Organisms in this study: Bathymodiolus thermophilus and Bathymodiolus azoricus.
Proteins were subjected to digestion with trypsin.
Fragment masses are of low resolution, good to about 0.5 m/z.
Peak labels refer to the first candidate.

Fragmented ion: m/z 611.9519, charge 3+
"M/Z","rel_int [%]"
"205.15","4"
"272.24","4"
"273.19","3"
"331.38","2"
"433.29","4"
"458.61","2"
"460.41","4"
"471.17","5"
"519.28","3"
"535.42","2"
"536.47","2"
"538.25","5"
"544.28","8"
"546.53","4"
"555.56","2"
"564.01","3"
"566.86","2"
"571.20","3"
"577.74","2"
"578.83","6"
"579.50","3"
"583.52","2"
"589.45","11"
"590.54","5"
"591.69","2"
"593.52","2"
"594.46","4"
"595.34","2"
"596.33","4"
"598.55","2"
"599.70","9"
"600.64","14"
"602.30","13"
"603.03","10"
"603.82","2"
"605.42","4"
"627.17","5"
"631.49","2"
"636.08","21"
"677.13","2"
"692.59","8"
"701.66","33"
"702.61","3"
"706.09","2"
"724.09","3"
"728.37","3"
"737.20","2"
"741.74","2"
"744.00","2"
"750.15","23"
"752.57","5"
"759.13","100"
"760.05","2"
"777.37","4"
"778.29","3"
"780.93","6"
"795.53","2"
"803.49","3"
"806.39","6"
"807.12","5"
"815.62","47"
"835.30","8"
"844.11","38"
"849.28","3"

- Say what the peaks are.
  y3 +VGR 331.38
y4 +E 460.41
y5 +E 589.45
y7 +TL 803.49
y11²⁺ 636.08
y12²⁺ +M 701.66
y13²⁺ +D 759.13
y14²⁺ +I 815.62
y14³⁺ 544.28
y15²⁺ +G 844.11
b2 +FG 205.15
b4 +ID 433.29
y13-H2O²⁺ 750.15
y15-H2O²⁺ or y15-NH3²⁺ 835.30
y5 isotope 590.54

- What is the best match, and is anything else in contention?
  FGIDMNTDHTLEEVGR [0.99]

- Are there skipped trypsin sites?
  None were missed.

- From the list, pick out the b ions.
  b2 and b4.

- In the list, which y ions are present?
  y3, y4, y5, y7, y11, y12, y13, y14 and y15.

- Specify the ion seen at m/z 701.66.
  m/z 701.66: y12²⁺, the last 12 residues (MNTDHTLEEVGR), charge 2+.